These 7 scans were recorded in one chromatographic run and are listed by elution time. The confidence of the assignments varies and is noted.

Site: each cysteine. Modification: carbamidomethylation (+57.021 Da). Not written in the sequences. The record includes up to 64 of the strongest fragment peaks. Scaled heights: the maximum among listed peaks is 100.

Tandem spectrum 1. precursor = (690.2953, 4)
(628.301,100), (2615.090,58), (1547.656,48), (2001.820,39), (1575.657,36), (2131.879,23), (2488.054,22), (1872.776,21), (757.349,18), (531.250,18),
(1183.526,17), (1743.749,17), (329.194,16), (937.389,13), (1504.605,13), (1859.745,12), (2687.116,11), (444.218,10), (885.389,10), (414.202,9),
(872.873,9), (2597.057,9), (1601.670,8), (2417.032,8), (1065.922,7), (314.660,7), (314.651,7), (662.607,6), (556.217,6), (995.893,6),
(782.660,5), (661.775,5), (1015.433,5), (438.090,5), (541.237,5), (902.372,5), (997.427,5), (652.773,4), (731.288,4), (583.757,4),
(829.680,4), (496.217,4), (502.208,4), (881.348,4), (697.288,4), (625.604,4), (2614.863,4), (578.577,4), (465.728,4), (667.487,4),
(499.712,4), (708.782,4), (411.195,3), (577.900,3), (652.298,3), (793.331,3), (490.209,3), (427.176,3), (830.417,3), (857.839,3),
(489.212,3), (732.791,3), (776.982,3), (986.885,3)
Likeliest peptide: none found

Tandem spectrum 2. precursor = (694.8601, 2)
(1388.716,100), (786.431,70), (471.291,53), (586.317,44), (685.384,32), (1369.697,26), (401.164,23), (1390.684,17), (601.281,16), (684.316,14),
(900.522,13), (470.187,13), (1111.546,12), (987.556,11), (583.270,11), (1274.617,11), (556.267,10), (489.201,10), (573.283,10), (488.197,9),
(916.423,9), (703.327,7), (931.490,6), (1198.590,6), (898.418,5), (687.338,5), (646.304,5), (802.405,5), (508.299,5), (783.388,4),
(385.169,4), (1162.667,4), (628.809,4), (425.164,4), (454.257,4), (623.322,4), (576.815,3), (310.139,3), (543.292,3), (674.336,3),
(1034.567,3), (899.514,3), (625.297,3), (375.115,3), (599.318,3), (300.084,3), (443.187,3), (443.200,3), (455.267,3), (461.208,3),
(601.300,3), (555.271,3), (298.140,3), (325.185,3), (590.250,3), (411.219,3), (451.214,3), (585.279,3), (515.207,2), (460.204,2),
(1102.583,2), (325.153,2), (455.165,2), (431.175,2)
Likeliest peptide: LGDDSLTVDPNLK picked at isotope +2
ID confidence: 99%
Also possible: none found
Elemental formula: C59H99N15O23; Species: Akkermansia muciniphila; Residues the ladder does not order: L1-D4, P10-K13
Fragment annotation:
(1388.716,100) "n/a", (786.431,70) "y7+", (471.291,53) "y4+", (586.317,44) "y5+", (685.384,32) "y6+", (1369.697,26) "n/a", (401.164,23) "b4+", (1390.684,17) "n/a", (601.281,16) "b6+", (684.316,14) "b7-H2O+",
(900.522,13) "y8+ isotope", (470.187,13) "b5-H2O+", (1111.546,12) "n/a", (987.556,11) "n/a", (583.270,11) "b6-H2O+", (1274.617,11) "n/a", (556.267,10) "n/a", (489.201,10) "n/a", (573.283,10) "a6+", (488.197,9) "b5+",
(916.423,9) "b9+", (703.327,7) "n/a", (931.490,6) "n/a", (1198.590,6) "y11-H2O+", (898.418,5) "b9-H2O+", (687.338,5) "n/a", (646.304,5) "n/a", (802.405,5) "n/a", (508.299,5) "n/a", (783.388,4) "b8-H2O+",
(385.169,4) "n/a", (1162.667,4) "n/a", (628.809,4) "n/a", (425.164,4) "n/a", (454.257,4) "n/a", (623.322,4) "n/a", (576.815,3) "n/a", (310.139,3) "n/a", (543.292,3) "n/a", (674.336,3) "n/a",
(1034.567,3) "n/a", (899.514,3) "y8+", (625.297,3) "n/a", (375.115,3) "GDDS internal", (599.318,3) "n/a", (300.084,3) "n/a", (443.187,3) "n/a", (443.200,3) "n/a", (455.267,3) "n/a", (461.208,3) "n/a",
(601.300,3) "n/a", (555.271,3) "n/a", (298.140,3) "n/a", (325.185,3) "PNL internal", (590.250,3) "n/a", (411.219,3) "n/a", (451.214,3) "n/a", (585.279,3) "n/a", (515.207,2) "n/a", (460.204,2) "a5+",
(1102.583,2) "n/a", (325.153,2) "n/a", (455.165,2) "n/a", (431.175,2) "DDSL internal"

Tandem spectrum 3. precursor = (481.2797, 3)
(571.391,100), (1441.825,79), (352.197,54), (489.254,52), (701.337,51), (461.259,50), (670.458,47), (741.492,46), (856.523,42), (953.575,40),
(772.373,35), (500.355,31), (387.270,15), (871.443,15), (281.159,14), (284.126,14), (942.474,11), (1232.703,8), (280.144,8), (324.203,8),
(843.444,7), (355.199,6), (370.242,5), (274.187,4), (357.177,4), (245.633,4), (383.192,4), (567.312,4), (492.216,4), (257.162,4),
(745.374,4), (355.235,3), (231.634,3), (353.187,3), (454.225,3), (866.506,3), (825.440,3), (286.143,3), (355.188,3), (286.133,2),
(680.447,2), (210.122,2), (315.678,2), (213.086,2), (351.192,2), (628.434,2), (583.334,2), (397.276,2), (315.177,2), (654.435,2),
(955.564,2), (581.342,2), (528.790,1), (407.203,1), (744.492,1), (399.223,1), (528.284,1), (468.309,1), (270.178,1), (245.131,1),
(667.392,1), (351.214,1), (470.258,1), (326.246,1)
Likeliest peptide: no reliable match

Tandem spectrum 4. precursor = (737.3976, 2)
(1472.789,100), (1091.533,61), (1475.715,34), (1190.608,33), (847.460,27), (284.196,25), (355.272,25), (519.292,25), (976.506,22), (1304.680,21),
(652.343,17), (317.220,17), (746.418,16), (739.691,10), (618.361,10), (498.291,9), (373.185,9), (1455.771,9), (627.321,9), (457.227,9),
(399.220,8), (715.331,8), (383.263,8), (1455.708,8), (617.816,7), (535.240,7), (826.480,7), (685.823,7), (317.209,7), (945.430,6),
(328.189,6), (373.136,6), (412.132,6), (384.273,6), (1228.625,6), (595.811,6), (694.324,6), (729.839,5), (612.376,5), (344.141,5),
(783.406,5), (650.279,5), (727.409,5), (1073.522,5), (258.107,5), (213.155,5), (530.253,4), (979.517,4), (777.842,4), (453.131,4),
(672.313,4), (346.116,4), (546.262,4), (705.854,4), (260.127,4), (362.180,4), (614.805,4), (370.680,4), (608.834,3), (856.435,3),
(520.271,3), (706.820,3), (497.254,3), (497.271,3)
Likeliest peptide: VALVDETQVW[Oxidation]AVK
ID confidence: 90%
Also possible: none found
Elemental formula: C67H108N16O21; Species: Akkermansia muciniphila; Residues the ladder does not order: V1-A2, V12-K13
Fragment annotation:
(1472.789,100) "n/a", (1091.533,61) "y9+", (1475.715,34) "n/a", (1190.608,33) "y10+", (847.460,27) "y7+", (284.196,25) "b3+", (355.272,25) "a4+", (519.292,25) "y4+", (976.506,22) "y8+", (1304.680,21) "n/a",
(652.343,17) "y11++", (317.220,17) "y3+", (746.418,16) "y6+", (739.691,10) "n/a", (618.361,10) "y5+", (498.291,9) "b5+", (373.185,9) "VW[Oxidation]A internal", (1455.771,9) "n/a", (627.321,9) "n/a", (457.227,9) "LVDE internal",
(399.220,8) "ALVD internal", (715.331,8) "n/a", (383.263,8) "b4+", (1455.708,8) "n/a", (617.816,7) "n/a", (535.240,7) "n/a", (826.480,7) "n/a", (685.823,7) "n/a", (317.209,7) "n/a", (945.430,6) "n/a",
(328.189,6) "n/a", (373.136,6) "n/a", (412.132,6) "n/a", (384.273,6) "n/a", (1228.625,6) "b11+", (595.811,6) "y10++", (694.324,6) "n/a", (729.839,5) "n/a", (612.376,5) "n/a", (344.141,5) "n/a",
(783.406,5) "n/a", (650.279,5) "n/a", (727.409,5) "n/a", (1073.522,5) "y9-H2O+", (258.107,5) "n/a", (213.155,5) "n/a", (530.253,4) "n/a", (979.517,4) "n/a", (777.842,4) "n/a", (453.131,4) "n/a",
(672.313,4) "n/a", (346.116,4) "n/a", (546.262,4) "y9++", (705.854,4) "n/a", (260.127,4) "n/a", (362.180,4) "n/a", (614.805,4) "n/a", (370.680,4) "n/a", (608.834,3) "n/a", (856.435,3) "b8+",
(520.271,3) "n/a", (706.820,3) "n/a", (497.254,3) "n/a", (497.271,3) "n/a"

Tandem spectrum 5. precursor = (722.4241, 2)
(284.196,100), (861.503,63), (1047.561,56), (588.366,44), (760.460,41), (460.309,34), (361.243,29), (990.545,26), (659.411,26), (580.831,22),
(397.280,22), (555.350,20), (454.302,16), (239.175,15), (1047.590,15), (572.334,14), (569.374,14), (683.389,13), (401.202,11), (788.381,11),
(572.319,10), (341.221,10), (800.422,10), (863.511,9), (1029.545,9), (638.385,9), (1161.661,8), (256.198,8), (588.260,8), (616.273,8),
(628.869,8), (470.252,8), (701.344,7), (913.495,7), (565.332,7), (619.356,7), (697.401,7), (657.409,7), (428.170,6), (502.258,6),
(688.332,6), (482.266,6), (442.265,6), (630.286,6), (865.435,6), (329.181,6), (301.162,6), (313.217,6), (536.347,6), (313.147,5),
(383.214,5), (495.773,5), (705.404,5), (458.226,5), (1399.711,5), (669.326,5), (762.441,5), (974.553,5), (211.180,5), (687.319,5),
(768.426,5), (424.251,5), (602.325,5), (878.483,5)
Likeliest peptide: GIILGETTAGAVTLK
ID confidence: 99%
Also possible: none found
Elemental formula: C64H114N16O21; Species: Akkermansia muciniphila; Specificity: one end was not made by the enzyme; Residues the ladder does not order: G1-I3, T13-K15
Fragment annotation:
(284.196,100) "b3+", (861.503,63) "y9+", (1047.561,56) "y11+", (588.366,44) "y6+", (760.460,41) "y8+", (460.309,34) "y4+", (361.243,29) "y3+", (990.545,26) "y10+", (659.411,26) "y7+", (580.831,22) "y12++",
(397.280,22) "b4+", (555.350,20) "n/a", (454.302,16) "b5+", (239.175,15) "n/a", (1047.590,15) "n/a", (572.334,14) "n/a", (569.374,14) "n/a", (683.389,13) "n/a", (401.202,11) "LGET internal", (788.381,11) "n/a",
(572.319,10) "y12-NH3++", (341.221,10) "n/a", (800.422,10) "n/a", (863.511,9) "n/a", (1029.545,9) "y11-H2O+", (638.385,9) "n/a", (1161.661,8) "n/a", (256.198,8) "a3+", (588.260,8) "n/a", (616.273,8) "n/a",
(628.869,8) "y13-NH3++", (470.252,8) "n/a", (701.344,7) "n/a", (913.495,7) "b10+", (565.332,7) "b6-H2O+", (619.356,7) "n/a", (697.401,7) "n/a", (657.409,7) "n/a", (428.170,6) "n/a", (502.258,6) "n/a",
(688.332,6) "n/a", (482.266,6) "n/a", (442.265,6) "n/a", (630.286,6) "n/a", (865.435,6) "n/a", (329.181,6) "GAVT internal", (301.162,6) "n/a", (313.217,6) "n/a", (536.347,6) "n/a", (313.147,5) "n/a",
(383.214,5) "n/a", (495.773,5) "y10++", (705.404,5) "n/a", (458.226,5) "n/a", (1399.711,5) "n/a", (669.326,5) "n/a", (762.441,5) "n/a", (974.553,5) "n/a", (211.180,5) "n/a", (687.319,5) "n/a",
(768.426,5) "n/a", (424.251,5) "n/a", (602.325,5) "n/a", (878.483,5) "n/a"

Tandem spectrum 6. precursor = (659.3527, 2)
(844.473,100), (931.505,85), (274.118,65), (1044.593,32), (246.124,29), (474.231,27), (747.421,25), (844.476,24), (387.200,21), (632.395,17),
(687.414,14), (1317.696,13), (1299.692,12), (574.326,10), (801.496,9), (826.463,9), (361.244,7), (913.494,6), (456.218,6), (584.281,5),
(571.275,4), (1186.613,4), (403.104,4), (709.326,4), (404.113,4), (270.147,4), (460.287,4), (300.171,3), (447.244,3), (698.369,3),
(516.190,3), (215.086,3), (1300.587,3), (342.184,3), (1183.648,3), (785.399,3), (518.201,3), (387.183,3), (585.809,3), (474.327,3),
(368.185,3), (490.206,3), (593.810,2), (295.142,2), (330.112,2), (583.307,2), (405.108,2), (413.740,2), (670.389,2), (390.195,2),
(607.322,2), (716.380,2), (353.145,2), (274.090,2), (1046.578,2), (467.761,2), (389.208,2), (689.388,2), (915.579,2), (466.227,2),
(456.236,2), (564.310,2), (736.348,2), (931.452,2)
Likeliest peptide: SWISPN[Deamidated]GTLTLK
ID confidence: 99%
Also possible: none found
Elemental formula: C60H96N14O19; Species: Akkermansia muciniphila; Residues the ladder does not order: S1-W2, G7-T8, T10-K12
Fragment annotation:
(844.473,100) "n/a", (931.505,85) "y9+", (274.118,65) "b2+", (1044.593,32) "y10+", (246.124,29) "a2+", (474.231,27) "b4+", (747.421,25) "y7+", (844.476,24) "y8+", (387.200,21) "b3+", (632.395,17) "y6+",
(687.414,14) "n/a", (1317.696,13) "precursor+", (1299.692,12) "n/a", (574.326,10) "n/a", (801.496,9) "n/a", (826.463,9) "y8-H2O+", (361.244,7) "y3+", (913.494,6) "y9-H2O+", (456.218,6) "b4-H2O+", (584.281,5) "n/a",
(571.275,4) "n/a", (1186.613,4) "n/a", (403.104,4) "n/a", (709.326,4) "n/a", (404.113,4) "n/a", (270.147,4) "n/a", (460.287,4) "n/a", (300.171,3) "WI internal", (447.244,3) "n/a", (698.369,3) "n/a",
(516.190,3) "n/a", (215.086,3) "n/a", (1300.587,3) "n/a", (342.184,3) "n/a", (1183.648,3) "n/a", (785.399,3) "n/a", (518.201,3) "n/a", (387.183,3) "N[Deamidated]GTL internal", (585.809,3) "n/a", (474.327,3) "y4+",
(368.185,3) "n/a", (490.206,3) "n/a", (593.810,2) "n/a", (295.142,2) "n/a", (330.112,2) "n/a", (583.307,2) "n/a", (405.108,2) "n/a", (413.740,2) "y8-H2O++", (670.389,2) "n/a", (390.195,2) "n/a",
(607.322,2) "y11-NH3++", (716.380,2) "n/a", (353.145,2) "n/a", (274.090,2) "n/a", (1046.578,2) "n/a", (467.761,2) "n/a", (389.208,2) "n/a", (689.388,2) "n/a", (915.579,2) "n/a", (466.227,2) "n/a",
(456.236,2) "n/a", (564.310,2) "n/a", (736.348,2) "n/a", (931.452,2) "n/a"

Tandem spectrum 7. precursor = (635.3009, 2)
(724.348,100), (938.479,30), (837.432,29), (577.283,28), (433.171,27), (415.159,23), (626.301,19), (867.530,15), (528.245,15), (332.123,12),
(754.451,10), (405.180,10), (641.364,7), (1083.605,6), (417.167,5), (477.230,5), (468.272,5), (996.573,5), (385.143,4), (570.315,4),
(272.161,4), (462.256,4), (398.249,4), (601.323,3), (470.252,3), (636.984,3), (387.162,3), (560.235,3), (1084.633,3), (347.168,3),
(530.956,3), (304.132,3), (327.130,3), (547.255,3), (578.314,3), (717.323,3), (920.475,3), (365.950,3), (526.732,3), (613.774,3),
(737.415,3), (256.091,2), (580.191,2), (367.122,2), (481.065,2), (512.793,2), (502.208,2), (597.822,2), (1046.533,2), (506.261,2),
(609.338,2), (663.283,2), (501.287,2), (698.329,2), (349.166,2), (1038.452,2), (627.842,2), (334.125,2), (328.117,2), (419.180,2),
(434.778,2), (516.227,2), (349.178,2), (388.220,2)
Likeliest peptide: AN[Ammonia-loss]YTLFDLSDK
ID confidence: 70%
Also possible: none found
Fragment annotation:
(724.348,100) "y6+", (938.479,30) "y8+", (837.432,29) "y7+", (577.283,28) "y5+", (433.171,27) "b4+", (415.159,23) "b4-H2O+", (626.301,19) "precursor-H2O++", (867.530,15) "n/a", (528.245,15) "b5-H2O+", (332.123,12) "b3+",
(754.451,10) "n/a", (405.180,10) "n/a", (641.364,7) "n/a", (1083.605,6) "n/a", (417.167,5) "n/a", (477.230,5) "TLFD internal", (468.272,5) "n/a", (996.573,5) "n/a", (385.143,4) "n/a", (570.315,4) "n/a",
(272.161,4) "n/a", (462.256,4) "y4+", (398.249,4) "n/a", (601.323,3) "n/a", (470.252,3) "n/a", (636.984,3) "n/a", (387.162,3) "n/a", (560.235,3) "n/a", (1084.633,3) "n/a", (347.168,3) "n/a",
(530.956,3) "n/a", (304.132,3) "a3+", (327.130,3) "n/a", (547.255,3) "n/a", (578.314,3) "n/a", (717.323,3) "n/a", (920.475,3) "y8-H2O+", (365.950,3) "n/a", (526.732,3) "n/a", (613.774,3) "n/a",
(737.415,3) "n/a", (256.091,2) "n/a", (580.191,2) "n/a", (367.122,2) "n/a", (481.065,2) "n/a", (512.793,2) "n/a", (502.208,2) "n/a", (597.822,2) "n/a", (1046.533,2) "n/a", (506.261,2) "n/a",
(609.338,2) "n/a", (663.283,2) "n/a", (501.287,2) "n/a", (698.329,2) "n/a", (349.166,2) "y3+", (1038.452,2) "n/a", (627.842,2) "n/a", (334.125,2) "n/a", (328.117,2) "n/a", (419.180,2) "n/a",
(434.778,2) "n/a", (516.227,2) "n/a", (349.178,2) "n/a", (388.220,2) "n/a"

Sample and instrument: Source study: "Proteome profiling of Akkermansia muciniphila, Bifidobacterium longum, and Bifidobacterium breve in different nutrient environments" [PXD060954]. The sample analysed here came from Akkermansia muciniphila ATCC BAA-835. Conditions of this sample: strain: ATCC BAA-835; treatment: monoculture; medium: BHI base medium; material: cell pellet; time: 24 h. The digest was prepared with trypsin. The measurements were made on timsTOF Pro.